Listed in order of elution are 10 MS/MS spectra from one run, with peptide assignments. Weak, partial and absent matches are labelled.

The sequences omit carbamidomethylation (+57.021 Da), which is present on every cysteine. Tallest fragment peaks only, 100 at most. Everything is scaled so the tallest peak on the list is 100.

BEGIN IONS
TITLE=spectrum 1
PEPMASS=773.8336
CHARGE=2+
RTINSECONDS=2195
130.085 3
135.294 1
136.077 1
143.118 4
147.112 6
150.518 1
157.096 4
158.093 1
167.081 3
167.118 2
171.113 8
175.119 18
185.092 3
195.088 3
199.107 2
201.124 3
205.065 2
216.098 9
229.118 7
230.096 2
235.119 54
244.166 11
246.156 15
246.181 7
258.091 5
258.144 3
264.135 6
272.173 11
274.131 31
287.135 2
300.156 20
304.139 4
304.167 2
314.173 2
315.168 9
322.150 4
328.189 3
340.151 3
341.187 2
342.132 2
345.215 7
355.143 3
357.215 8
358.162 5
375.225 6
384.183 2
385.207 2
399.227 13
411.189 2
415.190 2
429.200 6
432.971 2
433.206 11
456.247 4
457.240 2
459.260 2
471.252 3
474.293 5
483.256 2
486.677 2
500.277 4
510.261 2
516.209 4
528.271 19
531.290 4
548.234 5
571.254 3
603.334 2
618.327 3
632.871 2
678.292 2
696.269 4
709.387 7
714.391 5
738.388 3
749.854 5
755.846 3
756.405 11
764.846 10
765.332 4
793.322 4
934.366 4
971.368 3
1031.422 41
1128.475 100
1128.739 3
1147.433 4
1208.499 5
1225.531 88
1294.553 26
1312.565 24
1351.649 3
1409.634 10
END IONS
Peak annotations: 175.119 y1, 304.167 y2, 433.206 y3, 548.234 y4, 934.366 y7, 1031.422 y8, 516.209 y8 2+, 1128.475 y9, 1225.531 y10, 1312.565 y11, 1409.634 y12, 235.119 b2, 322.150 b3, 158.093 y1-NH3, 287.135 y2-NH3, 415.190 y3-H2O, 1208.499 y10-NH3, 1294.553 y11-H2O, 304.139 b3-H2O, 764.846 precursor-H2O 2+, 765.332 precursor-NH3 2+, 167.081 internal PS-H2O, 185.092 internal PS, 230.096 internal PC-CO, 258.091 internal PC, 342.132 internal PED, 678.292 internal PPPCPE, 696.269 internal PPCPED
ID: HPSPPPCPEDEER
Estimated confidence: secure

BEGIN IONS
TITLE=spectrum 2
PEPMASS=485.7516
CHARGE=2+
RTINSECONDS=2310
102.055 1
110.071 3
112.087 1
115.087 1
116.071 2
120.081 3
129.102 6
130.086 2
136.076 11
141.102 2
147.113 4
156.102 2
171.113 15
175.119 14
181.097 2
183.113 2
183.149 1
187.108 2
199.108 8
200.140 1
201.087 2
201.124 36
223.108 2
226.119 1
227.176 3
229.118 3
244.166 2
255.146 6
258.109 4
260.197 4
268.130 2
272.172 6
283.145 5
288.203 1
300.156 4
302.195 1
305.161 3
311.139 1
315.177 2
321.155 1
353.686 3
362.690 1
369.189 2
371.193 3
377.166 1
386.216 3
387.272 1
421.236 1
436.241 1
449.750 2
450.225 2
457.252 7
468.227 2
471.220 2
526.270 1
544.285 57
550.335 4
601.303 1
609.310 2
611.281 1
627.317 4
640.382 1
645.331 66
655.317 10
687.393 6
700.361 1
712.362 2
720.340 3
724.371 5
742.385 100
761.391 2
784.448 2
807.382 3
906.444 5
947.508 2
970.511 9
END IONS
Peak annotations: 175.119 y1, 272.172 y2, 386.216 y3, 457.252 y4, 544.285 y5, 645.331 y6, 742.385 y7, 229.118 b2, 255.146 y2-NH3, 369.189 y3-NH3, 526.270 y5-H2O, 627.317 y6-H2O, 724.371 y7-H2O, 362.690 y7-H2O 2+, 201.124 a2, 171.113 internal PT-CO, 181.097 internal PT-H2O, 199.108 internal PT, 471.220 internal PTSAN, 112.087 Imm-R-NH3
ID: DIPTSANPR
Estimated confidence: secure

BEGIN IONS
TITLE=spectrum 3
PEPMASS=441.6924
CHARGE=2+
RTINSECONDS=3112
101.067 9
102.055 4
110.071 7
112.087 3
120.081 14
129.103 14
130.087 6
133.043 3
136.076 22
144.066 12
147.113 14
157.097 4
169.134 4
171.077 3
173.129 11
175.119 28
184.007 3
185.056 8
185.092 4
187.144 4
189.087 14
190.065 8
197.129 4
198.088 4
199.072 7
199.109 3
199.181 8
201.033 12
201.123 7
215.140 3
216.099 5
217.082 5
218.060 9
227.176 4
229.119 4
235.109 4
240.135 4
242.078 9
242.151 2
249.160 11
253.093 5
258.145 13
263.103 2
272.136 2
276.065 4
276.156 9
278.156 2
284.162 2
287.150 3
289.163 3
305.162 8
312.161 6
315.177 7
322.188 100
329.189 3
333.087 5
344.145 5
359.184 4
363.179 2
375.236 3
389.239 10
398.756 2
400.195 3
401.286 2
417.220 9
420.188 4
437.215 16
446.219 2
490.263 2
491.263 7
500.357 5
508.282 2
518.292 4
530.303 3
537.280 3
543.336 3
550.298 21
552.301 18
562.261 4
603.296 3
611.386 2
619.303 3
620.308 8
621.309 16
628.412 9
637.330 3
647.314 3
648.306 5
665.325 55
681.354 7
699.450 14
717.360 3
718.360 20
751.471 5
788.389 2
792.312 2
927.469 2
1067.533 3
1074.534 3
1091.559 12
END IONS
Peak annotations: 175.119 y1, 322.188 y2, 437.215 y3, 550.298 y4, 665.325 y5, 218.060 b2, 333.087 b3, 305.162 y2-NH3, 420.188 y3-NH3, 647.314 y5-H2O, 648.306 y5-NH3, 190.065 a2, 344.145 internal DLD, 112.087 Imm-R-NH3, 120.081 Imm-F, 133.043 Imm-C(cam)
ID: GCDLDFR
Estimated confidence: secure
Looks chimeric with: SPAQVLLR, charge 2, m/z 442.27; its peaks: 185.092 b2, 401.286 y3, 500.357 y4, 628.412 y5, 699.450 y6

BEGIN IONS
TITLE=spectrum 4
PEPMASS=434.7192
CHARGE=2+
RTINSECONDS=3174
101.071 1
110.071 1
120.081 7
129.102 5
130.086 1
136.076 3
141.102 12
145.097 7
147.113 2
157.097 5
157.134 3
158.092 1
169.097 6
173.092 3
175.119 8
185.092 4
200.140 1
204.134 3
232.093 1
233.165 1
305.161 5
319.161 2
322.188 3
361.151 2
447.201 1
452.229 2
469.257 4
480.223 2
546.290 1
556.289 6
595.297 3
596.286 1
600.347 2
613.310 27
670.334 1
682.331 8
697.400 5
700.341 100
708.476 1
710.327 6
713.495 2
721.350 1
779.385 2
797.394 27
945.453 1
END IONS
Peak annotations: 175.119 y1, 322.188 y2, 469.257 y3, 556.289 y4, 613.310 y5, 700.341 y6, 797.394 y7, 169.097 b2, 158.092 y1-NH3, 305.161 y2-NH3, 452.229 y3-NH3, 595.297 y5-H2O, 596.286 y5-NH3, 682.331 y6-H2O, 779.385 y7-H2O, 141.102 a2, 157.097 internal PS-CO, 185.092 internal PS, 232.093 internal SGS, 120.081 Imm-F
ID: APSGSFFR
Estimated confidence: secure

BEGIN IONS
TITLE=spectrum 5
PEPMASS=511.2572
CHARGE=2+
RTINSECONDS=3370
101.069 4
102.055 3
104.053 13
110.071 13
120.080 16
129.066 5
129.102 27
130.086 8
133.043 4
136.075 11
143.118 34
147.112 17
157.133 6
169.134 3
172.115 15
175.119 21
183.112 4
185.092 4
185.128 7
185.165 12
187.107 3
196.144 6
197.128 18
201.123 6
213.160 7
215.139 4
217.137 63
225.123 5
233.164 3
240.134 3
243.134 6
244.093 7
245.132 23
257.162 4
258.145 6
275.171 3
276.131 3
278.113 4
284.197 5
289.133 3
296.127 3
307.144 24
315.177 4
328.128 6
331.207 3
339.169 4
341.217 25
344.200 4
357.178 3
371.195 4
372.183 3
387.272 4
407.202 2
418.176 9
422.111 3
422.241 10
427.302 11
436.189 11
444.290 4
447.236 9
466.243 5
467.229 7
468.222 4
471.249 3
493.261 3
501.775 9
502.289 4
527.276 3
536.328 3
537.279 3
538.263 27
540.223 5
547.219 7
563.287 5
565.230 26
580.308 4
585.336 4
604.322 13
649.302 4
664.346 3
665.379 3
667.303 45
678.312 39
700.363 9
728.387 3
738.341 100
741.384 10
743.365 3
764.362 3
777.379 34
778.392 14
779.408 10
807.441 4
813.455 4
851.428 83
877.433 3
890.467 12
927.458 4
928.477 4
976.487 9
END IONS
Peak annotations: 147.112 y1, 307.144 y2, 436.189 y3, 565.230 y4, 678.312 y5, 777.379 y6, 890.467 y7, 245.132 b2, 344.200 b3, 129.102 y1-H2O, 130.086 y1-NH3, 289.133 y2-H2O, 418.176 y3-H2O, 547.219 y4-H2O, 217.137 a2, 102.055 Imm-E, 104.053 Imm-M, 133.043 Imm-C(cam)
ID: MLVIEECK
Estimated confidence: secure
Looks chimeric with: AVIAESFER, charge 2, m/z 511.27; its peaks: 175.119 y1, 284.197 b3, 538.263 y4, 667.303 y5, 738.341 y6, 851.428 y7

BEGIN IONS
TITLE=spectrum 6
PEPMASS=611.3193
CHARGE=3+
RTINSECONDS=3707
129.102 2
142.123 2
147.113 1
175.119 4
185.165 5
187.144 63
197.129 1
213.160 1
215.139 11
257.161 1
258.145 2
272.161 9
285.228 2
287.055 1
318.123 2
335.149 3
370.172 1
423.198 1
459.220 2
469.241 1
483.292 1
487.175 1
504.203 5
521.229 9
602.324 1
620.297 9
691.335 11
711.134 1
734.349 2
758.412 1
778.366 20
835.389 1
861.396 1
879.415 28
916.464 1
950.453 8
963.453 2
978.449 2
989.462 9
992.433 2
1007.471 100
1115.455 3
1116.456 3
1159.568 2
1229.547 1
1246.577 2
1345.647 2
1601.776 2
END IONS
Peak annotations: 147.113 y1, 213.160 b2, 1345.647 b11, 129.102 y1-H2O, 257.161 y2-H2O, 258.145 y2-NH3, 1159.568 y9-NH3, 1246.577 y10-NH3, 1601.776 y13-H2O, 185.165 a2
ID: VIQEVSNHWHDLVQK
Estimated confidence: uncertain

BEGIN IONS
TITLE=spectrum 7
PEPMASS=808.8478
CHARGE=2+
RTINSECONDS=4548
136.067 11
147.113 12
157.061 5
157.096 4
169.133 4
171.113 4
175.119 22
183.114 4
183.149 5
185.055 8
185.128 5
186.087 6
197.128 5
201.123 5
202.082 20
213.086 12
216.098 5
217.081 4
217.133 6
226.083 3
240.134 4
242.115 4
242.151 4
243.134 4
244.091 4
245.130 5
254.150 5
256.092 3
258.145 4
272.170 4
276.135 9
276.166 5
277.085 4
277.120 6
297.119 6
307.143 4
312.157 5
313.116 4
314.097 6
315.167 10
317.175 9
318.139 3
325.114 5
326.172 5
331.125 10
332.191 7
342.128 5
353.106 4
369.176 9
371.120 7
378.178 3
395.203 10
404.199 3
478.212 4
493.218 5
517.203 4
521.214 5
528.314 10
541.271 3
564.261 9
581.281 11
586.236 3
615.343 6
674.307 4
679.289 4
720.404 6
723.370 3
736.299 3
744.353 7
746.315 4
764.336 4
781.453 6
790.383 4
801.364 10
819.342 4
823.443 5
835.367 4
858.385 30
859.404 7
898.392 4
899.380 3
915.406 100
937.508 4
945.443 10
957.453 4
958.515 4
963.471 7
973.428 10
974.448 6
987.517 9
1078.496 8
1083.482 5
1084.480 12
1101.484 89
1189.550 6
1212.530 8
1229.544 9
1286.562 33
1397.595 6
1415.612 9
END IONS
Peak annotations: 175.119 y1, 395.203 y3, 581.281 y4, 744.353 y5, 801.364 y6, 858.385 y7, 915.406 y8, 1101.484 y9, 1229.544 y10, 1286.562 y11, 1415.612 y12, 202.082 b2, 331.125 b3, 378.178 y3-NH3, 564.261 y4-NH3, 898.392 y8-NH3, 1212.530 y10-NH3, 1397.595 y12-H2O, 185.055 b2-NH3, 313.116 b3-H2O, 314.097 b3-NH3, 371.120 b4-NH3, 186.087 internal GQ, 216.098 internal NE-CO, 226.083 internal NE-H2O, 244.091 internal NE
ID: SNEGQWGGGYWGYR
Estimated confidence: secure

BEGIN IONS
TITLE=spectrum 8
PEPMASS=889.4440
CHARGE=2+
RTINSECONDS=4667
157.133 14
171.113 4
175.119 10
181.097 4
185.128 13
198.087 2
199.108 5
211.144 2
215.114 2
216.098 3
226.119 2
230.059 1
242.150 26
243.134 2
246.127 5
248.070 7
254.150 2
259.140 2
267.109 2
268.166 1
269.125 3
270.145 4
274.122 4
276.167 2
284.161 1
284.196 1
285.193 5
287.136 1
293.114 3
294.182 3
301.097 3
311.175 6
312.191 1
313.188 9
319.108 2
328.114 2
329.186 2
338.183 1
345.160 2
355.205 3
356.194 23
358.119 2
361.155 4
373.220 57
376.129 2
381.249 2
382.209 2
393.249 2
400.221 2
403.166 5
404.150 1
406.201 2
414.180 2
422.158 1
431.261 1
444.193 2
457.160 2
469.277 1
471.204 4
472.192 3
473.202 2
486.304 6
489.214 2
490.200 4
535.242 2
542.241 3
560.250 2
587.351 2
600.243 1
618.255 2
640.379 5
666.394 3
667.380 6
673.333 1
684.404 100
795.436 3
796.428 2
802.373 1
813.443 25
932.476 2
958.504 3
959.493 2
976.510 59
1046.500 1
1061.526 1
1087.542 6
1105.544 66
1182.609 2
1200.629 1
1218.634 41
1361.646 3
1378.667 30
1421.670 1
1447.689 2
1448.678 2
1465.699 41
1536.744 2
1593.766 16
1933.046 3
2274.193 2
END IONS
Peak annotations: 175.119 y1, 276.167 y2, 373.220 y3, 486.304 y4, 587.351 y5, 684.404 y6, 813.443 y7, 976.510 y8, 1105.544 y9, 1218.634 y10, 1378.667 y11, 1465.699 y12, 1536.744 y13, 1593.766 y14, 185.128 b2, 242.150 b3, 313.188 b4, 400.221 b5, 560.250 b6, 673.333 b7, 802.373 b8, 259.140 y2-NH3, 355.205 y3-H2O, 356.194 y3-NH3, 469.277 y4-NH3, 666.394 y6-H2O, 667.380 y6-NH3, 795.436 y7-H2O, 958.504 y8-H2O, 1087.542 y9-H2O, 1200.629 y10-H2O, 1361.646 y11-NH3, 1447.689 y12-H2O, 1448.678 y12-NH3, 382.209 b5-H2O, 542.241 b6-H2O, 157.133 a2, 285.193 a4, 171.113 internal LG, 181.097 internal PT-H2O, 198.087 internal GAS-H2O, 199.108 internal PT, 211.144 internal IP, 216.098 internal GAS, 230.059 internal SC-H2O, 243.134 internal LE, 246.127 internal CL-CO, 248.070 internal SC, 274.122 internal CL, 293.114 internal EY, 294.182 internal PTI-H2O, 301.097 internal ASC-H2O, 312.191 internal PTI, 319.108 internal ASC, 361.155 internal SCL, 376.129 internal GASC, 403.166 internal CLE, 422.158 internal EYE, 490.200 internal SCLE, 535.242 internal LEYE
ID: ALGASCLEYEPTIPTR
Estimated confidence: secure

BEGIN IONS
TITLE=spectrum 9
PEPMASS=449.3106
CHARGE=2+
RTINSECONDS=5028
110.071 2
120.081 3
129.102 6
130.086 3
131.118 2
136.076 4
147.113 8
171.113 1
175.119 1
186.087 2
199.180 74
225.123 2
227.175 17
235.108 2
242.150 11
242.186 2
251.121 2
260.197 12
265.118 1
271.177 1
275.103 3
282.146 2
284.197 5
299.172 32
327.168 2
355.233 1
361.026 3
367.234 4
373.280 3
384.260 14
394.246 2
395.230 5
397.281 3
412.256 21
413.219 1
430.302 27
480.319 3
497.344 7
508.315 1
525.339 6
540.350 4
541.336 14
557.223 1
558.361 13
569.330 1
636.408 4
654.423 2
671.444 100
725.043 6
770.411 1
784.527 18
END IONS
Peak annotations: 147.113 y1, 260.197 y2, 373.280 y3, 430.302 y4, 558.361 y5, 671.444 y6, 784.527 y7, 227.175 b2, 525.339 b5, 129.102 y1-H2O, 130.086 y1-NH3, 242.186 y2-H2O, 541.336 y5-NH3, 654.423 y6-NH3, 508.315 b5-NH3, 199.180 a2, 497.344 a5, 171.113 internal GL, 186.087 internal QG, 242.150 internal LQ, 284.197 internal GLL, 299.172 internal LQG, 355.233 internal ILQ, 412.256 internal ILQG
ID: LILQGLLK
Estimated confidence: secure

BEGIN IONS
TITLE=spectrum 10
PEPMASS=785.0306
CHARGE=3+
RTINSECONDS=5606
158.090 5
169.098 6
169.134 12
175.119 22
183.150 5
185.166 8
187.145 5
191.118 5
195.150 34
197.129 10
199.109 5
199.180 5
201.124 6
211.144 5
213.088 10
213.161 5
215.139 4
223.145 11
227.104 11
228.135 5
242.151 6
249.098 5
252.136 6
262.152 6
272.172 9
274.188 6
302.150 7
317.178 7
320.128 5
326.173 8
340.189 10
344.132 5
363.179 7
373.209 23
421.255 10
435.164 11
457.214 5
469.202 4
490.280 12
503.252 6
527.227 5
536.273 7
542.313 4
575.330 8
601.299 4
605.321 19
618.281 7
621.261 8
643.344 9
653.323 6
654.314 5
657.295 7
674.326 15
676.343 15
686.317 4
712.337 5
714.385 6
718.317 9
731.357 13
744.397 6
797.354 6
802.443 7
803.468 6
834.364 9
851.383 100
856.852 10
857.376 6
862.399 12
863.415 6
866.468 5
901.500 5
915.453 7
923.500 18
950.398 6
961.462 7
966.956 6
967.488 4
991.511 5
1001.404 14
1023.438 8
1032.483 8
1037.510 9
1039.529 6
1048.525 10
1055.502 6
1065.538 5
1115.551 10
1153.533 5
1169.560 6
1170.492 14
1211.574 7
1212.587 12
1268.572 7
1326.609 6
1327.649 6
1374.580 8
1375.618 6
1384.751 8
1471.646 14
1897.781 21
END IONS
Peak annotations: 373.209 y3, 536.273 y4, 862.399 y6, 961.462 y7, 1115.551 y9, 1212.587 y10, 211.144 b2, 340.189 b3, 731.357 b6, 1374.580 b12-H2O, 183.150 a2
ID: LPELYDYCSPGPVYYYPEK
Estimated confidence: probable

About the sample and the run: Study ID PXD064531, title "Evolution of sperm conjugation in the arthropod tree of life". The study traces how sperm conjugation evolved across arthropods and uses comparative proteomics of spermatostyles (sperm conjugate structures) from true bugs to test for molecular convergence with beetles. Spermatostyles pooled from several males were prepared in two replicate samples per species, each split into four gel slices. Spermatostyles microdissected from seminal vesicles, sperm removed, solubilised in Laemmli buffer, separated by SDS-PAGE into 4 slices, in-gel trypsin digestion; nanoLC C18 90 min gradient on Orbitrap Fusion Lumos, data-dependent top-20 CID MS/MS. Experimental condition: organism: Cuerna striata; material: spermatostyles (pooled from several males); extract: SDS-PAGE gel slice, in-gel tryptic digest; fraction: gel slice 2. Enzymatic digestion was performed using trypsin. MS/MS acquired on Orbitrap Fusion Lumos.